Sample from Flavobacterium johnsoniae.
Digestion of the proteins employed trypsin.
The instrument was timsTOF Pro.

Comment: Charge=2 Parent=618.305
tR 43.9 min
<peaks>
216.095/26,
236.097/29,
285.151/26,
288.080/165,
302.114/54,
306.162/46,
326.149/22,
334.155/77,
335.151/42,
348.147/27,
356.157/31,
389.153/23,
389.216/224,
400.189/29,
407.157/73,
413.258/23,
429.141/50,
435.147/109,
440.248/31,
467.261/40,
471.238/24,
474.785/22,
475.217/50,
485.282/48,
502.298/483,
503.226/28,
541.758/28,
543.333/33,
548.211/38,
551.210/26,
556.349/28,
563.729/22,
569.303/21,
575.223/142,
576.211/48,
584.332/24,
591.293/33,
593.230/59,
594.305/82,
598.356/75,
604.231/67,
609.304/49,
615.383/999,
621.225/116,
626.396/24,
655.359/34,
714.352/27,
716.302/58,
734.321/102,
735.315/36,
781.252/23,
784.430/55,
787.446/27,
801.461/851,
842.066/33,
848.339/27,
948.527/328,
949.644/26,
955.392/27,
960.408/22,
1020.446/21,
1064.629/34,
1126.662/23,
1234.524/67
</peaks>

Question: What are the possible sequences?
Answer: DGDFWIINGAK, 0.99

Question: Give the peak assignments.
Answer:
288.080: b3
306.162: int FW-CO
334.155: int FW
389.216: y4
407.157: a4
435.147: b4
502.298: y5
598.356: y6-NH3
609.304: prec-H2O²⁺
615.383: y6
621.225: b5
716.302: b6-H2O
734.321: b6
784.430: y7-NH3
801.461: y7
948.527: y8